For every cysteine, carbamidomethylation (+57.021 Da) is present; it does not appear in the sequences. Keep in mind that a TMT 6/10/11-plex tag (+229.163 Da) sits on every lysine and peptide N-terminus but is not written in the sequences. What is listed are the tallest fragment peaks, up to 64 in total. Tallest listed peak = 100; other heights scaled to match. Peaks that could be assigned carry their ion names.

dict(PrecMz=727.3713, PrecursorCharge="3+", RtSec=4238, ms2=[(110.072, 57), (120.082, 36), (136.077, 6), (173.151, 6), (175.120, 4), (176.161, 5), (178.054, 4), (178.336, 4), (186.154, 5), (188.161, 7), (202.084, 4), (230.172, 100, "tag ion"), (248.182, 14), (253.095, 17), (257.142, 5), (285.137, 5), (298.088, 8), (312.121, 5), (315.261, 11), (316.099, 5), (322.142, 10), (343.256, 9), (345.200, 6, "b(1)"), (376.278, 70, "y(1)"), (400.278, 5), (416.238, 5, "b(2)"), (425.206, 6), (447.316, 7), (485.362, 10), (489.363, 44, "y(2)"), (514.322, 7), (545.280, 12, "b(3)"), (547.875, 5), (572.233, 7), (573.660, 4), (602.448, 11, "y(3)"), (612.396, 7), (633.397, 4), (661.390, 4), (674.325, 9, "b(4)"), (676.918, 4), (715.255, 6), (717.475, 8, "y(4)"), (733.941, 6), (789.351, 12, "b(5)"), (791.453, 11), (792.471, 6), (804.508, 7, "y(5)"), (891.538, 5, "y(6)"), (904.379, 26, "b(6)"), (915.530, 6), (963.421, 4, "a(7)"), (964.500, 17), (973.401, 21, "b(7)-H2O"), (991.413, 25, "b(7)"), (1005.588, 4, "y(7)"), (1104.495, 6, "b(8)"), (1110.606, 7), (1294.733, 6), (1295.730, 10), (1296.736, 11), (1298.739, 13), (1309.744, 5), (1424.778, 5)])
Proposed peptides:
  DAEEDDSLANSSDLLK (0.99)
Elemental formula: C85[13C]8H152N20[15N]2O37
Monoisotopic mass: 2179.0898 Da
Precursor mass error: +1.0 ppm
Bond coverage: 15 of 15
Species: Homo sapiens
Stretches of unproven order: none

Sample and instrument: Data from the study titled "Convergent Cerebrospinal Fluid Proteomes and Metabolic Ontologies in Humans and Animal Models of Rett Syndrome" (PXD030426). Species listed for the study: Homo sapiens and Rattus norvegicus. Protease used: trypsin. Instrument used: Orbitrap Fusion Lumos. Fragmentation used: HCD.